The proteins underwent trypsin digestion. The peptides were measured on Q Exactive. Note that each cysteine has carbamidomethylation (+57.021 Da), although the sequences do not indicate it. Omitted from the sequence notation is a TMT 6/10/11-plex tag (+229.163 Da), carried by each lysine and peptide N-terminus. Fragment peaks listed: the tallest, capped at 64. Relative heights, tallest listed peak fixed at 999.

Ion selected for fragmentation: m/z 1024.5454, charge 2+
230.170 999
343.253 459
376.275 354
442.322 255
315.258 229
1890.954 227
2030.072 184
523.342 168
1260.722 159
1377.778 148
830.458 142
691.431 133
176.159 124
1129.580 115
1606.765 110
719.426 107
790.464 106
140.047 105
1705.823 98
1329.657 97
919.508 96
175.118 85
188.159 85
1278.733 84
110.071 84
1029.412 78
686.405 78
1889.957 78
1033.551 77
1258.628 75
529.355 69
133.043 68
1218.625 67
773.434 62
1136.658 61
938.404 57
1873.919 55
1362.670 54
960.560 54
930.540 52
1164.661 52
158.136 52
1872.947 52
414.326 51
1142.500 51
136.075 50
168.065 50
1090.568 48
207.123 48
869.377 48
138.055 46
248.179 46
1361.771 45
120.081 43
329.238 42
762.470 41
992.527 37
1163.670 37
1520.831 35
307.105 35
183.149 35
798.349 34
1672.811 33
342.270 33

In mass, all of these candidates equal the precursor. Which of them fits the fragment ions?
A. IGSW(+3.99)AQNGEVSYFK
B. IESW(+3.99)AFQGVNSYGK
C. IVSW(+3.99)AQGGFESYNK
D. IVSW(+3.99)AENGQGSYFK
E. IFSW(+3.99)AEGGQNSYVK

It is D, IVSW(+3.99)AENGQGSYFK.

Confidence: 90%
Assignments:
120.08 → immonium F
136.08 → immonium Y
230.17 → cleaved tag
315.26 → a1
343.25 → b1
376.28 → y1
414.33 → a2
442.32 → b2
523.34 → y2
529.36 → b3
686.41 → y3
691.43 → a4
719.43 → b4
762.47 → a5
773.43 → y4
790.46 → b5
830.46 → y5
919.51 → b6
1033.55 → b7
1090.57 → b8
1129.58 → y8
1218.63 → b9
1258.63 → y9
1329.66 → y10
1362.67 → b11
1606.77 → y12
1672.81 → b13
1705.82 → y13